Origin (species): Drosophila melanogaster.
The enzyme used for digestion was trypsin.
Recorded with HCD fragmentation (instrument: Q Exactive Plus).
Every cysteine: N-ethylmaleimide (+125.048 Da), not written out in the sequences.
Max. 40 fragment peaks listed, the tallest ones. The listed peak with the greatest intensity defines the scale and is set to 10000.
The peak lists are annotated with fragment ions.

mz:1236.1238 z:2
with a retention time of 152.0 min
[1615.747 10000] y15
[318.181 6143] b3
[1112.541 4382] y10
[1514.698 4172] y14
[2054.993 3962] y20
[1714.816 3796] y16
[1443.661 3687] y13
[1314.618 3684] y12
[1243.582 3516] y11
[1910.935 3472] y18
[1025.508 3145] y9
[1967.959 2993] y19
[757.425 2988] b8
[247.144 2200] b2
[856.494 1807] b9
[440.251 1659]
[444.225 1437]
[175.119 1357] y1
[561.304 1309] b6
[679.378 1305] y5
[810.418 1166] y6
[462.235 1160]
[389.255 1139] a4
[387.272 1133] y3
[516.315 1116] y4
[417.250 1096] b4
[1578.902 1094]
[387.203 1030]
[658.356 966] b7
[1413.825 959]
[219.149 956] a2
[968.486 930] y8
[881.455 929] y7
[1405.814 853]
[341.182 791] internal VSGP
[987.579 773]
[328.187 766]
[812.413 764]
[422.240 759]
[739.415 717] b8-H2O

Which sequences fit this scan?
{"VFAVSGPVVTAEAMSGSAMYELVR": "99%"}

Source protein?
V-type proton ATPase catalytic subunit A isoform 2 (Vha68-2, Q27331), residues 19 to 42.

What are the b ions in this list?
b2, b3, b4, b6, b7, b8 and b9.